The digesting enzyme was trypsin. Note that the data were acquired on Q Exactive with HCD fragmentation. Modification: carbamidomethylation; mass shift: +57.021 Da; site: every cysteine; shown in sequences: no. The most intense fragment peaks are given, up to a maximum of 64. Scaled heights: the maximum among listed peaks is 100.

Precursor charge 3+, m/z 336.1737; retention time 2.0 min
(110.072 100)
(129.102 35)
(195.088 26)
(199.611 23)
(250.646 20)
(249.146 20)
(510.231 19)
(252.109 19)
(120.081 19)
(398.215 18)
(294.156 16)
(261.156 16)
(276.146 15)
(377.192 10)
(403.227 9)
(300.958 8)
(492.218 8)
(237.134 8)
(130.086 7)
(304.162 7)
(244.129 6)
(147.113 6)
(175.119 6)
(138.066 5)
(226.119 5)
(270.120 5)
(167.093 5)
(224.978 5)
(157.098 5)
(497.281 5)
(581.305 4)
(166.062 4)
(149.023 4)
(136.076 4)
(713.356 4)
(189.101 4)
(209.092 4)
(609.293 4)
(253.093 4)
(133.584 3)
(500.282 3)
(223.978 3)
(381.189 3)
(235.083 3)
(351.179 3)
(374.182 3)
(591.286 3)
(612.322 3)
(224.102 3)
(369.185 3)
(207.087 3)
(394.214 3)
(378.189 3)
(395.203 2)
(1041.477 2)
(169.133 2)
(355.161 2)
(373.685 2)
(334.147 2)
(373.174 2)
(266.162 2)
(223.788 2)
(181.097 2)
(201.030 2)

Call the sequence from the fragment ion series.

Charge 3+ and m/z 336.1737 put the neutral mass of the precursor at 1005.499 Da.

y ladder, starting at 19.018 for water plus a proton, read from the C-terminus:
y1 147.113: +128.095 = K
y2 261.156: +114.043 = N
y3 398.215: +137.059 = H
y4 497.281: +99.066 = V
y6 713.356: +216.075 = a gap (could be D + T, or E + S, in either order)
From the last y ion up to MH+: 293.15 = a gap (could be H + R, in either order)

Reading the b ions from the N-terminus, with a proton (1.007) as the start:
b2 195.088: +194.081 = a gap (could be G + H, in either order)
b3 294.156: +99.068 = V
b4 395.203: +101.047 = T
b5 510.231: +115.028 = D
b6 609.293: +99.062 = V
How far from the last b ion to MH+ minus water? 379.20 = a gap, not read here

These singly charged ions give only part of the sequence: [194.081]VTDVHNK.

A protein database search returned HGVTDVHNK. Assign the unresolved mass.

194.081 Da is HG, whose residues add up to 194.080.
Whole peptide: calculated 1005.499 Da, measured 1005.499.

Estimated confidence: 99%
Assigned peaks: 147.113 -> y1+, 261.156 -> y2+, 398.215 -> y3+, 199.611 -> y3++, 497.281 -> y4+, 249.146 -> y4++, 713.356 -> y6+, 195.088 -> b2+, 294.156 -> b3+, 395.203 -> b4+, 510.231 -> b5+, 609.293 -> b6+, 373.685 -> b7++, 129.102 -> y1-H2O+, 130.086 -> y1-NH3+, 244.129 -> y2-NH3+, 381.189 -> y3-NH3+, 276.146 -> b3-H2O+, 377.192 -> b4-H2O+, 189.101 -> b4-H2O++, 492.218 -> b5-H2O+, 591.286 -> b6-H2O+, 167.093 -> a2+, 266.162 -> a3+, 581.305 -> a6+, 157.098 -> int. GV, 237.134 -> int. VH, 252.109 -> int. HN, 351.179 -> int. VHN, 373.174 -> int. GVTD, 110.072 -> imm. H